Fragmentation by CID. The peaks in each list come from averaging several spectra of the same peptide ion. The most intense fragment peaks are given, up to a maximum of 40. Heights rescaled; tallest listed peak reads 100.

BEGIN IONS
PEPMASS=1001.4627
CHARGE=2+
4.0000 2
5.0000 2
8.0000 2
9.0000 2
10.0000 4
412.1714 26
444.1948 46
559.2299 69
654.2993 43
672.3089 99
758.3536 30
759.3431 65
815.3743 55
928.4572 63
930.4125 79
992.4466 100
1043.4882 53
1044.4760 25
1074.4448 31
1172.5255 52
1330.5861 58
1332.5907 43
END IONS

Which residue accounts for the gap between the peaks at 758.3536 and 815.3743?
Measured gap 57.0207 versus residue mass 57.0215: a match to glycine (G).

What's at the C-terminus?
K, that is, lysine.

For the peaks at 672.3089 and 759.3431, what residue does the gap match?
The match is serine (S): gap 87.0342, residue mass 87.0320.

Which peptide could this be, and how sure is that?
#1 AATGEEISAEDLGGASVHC(cam)K (confident, 99%)

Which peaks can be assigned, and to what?
444.1948 y(3)
559.2299 b(6)
654.2993 b(7)-H2O
672.3089 b(7)
758.3536 y(7)
759.3431 b(8)
815.3743 y(8)
928.4572 y(9)
930.4125 y(18)^2
992.4466 parent-H2O^2
1043.4882 y(10)
1044.4760 y(10) iso1
1074.4448 b(11)
1172.5255 y(11)
1330.5861 y(13)